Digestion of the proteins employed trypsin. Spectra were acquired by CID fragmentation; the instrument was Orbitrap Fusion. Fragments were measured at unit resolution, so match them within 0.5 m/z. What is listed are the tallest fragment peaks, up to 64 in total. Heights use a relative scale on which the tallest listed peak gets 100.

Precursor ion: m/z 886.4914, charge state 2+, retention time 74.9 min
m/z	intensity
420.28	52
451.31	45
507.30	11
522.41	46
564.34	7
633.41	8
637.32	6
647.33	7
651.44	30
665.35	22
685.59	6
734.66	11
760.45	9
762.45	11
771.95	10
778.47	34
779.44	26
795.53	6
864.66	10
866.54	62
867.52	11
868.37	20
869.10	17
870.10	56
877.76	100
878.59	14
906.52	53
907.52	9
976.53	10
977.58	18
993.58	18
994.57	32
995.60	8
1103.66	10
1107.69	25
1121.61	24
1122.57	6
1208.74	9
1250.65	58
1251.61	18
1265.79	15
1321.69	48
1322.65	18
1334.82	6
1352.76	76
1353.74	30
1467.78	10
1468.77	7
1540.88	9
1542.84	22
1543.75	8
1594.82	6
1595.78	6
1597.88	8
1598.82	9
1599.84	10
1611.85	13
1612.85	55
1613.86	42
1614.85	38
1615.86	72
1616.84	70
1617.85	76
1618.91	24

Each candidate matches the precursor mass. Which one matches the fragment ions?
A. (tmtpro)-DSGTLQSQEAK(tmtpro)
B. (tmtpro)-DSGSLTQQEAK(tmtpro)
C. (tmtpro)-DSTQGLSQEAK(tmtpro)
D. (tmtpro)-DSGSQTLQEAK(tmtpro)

A, that is, (tmtpro)-DSGTLQSQEAK(tmtpro).

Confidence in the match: 99%
Identified fragments: 451.31: y1; 522.41: y2; 651.44: y3; 866.54: y5; 994.57: y6; 1107.69: y7; 1208.74: y8; 1265.79: y9; 1352.76: y10; 420.28: b1; 507.30: b2; 564.34: b3; 665.35: b4; 778.47: b5; 906.52: b6; 993.58: b7; 1121.61: b8; 1250.65: b9; 1321.69: b10; 762.45: y4-NH3; 977.58: y6-NH3; 1334.82: y10-H2O; 647.33: b4-H2O; 760.45: b5-H2O; 1103.66: b8-H2O; 637.32: a4; 633.41: y3-H2O or y9++; 976.53: b7-NH3 or y6-H2O; 877.76: precursor-H2O++; 867.52: y5 M+1; 907.52: b6 M+1; 995.60: y6 M+1; 1122.57: b8 M+1; 1251.61: b9 M+1; 1322.65: b10 M+1; 1353.74: y10 M+1